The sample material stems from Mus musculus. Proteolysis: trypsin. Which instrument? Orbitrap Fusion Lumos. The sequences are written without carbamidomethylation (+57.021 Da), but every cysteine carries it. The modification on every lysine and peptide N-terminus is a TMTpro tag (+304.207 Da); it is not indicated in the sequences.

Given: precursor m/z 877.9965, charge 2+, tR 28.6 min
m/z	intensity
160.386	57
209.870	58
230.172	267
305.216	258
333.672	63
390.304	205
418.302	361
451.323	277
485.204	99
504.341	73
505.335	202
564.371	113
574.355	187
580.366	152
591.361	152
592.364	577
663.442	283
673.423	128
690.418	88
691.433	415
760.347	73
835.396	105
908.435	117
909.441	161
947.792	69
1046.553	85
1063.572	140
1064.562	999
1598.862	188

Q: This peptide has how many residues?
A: It contains 11 residues.

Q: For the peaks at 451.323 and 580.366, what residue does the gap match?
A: Here the gap is 129.043, a match for glutamate (E) with its residue mass of 129.043.

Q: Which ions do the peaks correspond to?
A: y1 +K 451.323, y2 +E 580.366, y7 1064.562, b1 +I 418.302, b2 +S 505.335, b3 +S 592.364, b4 +V 691.433, y7-H2O 1046.553, b3-H2O 574.355, b4-H2O 673.423, a1 390.304, a3 564.371, a4 663.442, int(PGNSE) 485.204, intact tag 305.216

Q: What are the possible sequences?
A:
1) ISSVPGNSEEK - very high

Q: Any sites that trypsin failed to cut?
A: Zero.

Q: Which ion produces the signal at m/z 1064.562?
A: The peak at m/z 1064.562 is the ion y7, which here means the last 7 residues (PGNSEEK), charge 1+.